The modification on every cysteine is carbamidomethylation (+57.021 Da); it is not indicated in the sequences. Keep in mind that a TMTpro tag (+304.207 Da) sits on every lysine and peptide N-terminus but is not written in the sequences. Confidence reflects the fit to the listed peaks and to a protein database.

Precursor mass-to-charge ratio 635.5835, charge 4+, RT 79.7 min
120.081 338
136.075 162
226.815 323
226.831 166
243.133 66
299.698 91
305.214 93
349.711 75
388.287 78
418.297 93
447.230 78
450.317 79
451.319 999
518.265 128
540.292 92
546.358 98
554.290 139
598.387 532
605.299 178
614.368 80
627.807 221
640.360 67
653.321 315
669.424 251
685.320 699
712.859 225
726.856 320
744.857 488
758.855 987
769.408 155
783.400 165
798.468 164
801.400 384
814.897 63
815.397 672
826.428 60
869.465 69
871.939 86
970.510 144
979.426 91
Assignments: y4 = 447.230 | y5 +A = 518.265 | y6 +S = 605.299 | y9 +ENM = 979.426 | b1 +L = 418.297 | b2 +Q = 546.358 | y14-NH3²⁺ = 744.857 | tag ion = 305.214
Suggested sequence: LQSTVSNIQVSVENMSAANSR - 90%
Modifications: only the fixed ones; Error: +0.6 ppm; Backbone bonds with an ion: 6 of 20; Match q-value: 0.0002; Taxon: Bdellovibrio bacteriovorus; Neutral mass: 2538.305 Da; Residues the ladder does not order: S3-V12, E13-M15, A18-R21

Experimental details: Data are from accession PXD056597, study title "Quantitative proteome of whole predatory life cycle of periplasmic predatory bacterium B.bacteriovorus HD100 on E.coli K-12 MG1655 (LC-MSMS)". Species: Bdellovibrio bacteriovorus HD100. Sample details: strain: HD100 and K-12 MG1655; material: cell pellet; genotype: wild type; medium: Ca/HEPES buffer. Protease used: trypsin. Which instrument? Orbitrap Fusion Lumos.